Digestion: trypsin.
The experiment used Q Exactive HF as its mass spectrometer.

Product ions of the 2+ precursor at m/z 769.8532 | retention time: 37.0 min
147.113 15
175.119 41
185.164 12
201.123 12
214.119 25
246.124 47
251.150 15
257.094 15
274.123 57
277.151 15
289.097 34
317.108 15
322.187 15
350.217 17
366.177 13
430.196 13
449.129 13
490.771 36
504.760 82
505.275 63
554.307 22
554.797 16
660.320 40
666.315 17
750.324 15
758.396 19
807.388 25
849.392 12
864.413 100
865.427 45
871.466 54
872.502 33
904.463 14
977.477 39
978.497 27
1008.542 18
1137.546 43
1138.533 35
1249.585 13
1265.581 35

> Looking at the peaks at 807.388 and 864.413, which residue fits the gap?
Taking the difference yields 57.025, in agreement with glycine (G), residue mass 57.021.

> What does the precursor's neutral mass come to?
1537.692 Da, found by subtracting 1.00728 from the m/z and multiplying the difference by 2.

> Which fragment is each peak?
{"175.119": "y1", "322.187": "y2", "660.320": "y6", "807.388": "y7", "864.413": "y8", "1265.581": "y11", "274.123": "b2", "246.124": "a2", "449.129": "int C(+57.02)QC(+57.02)"}

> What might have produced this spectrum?
1. LC(+57.02)QC(+57.02)LGFGSGHFR	confident

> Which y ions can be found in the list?
y1, y2, y6, y7, y8 and y11.

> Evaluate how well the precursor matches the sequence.
The expected m/z is 769.8532, making the error 0.0 ppm.

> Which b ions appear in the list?
b2.

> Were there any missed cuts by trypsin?
The peptide contains none.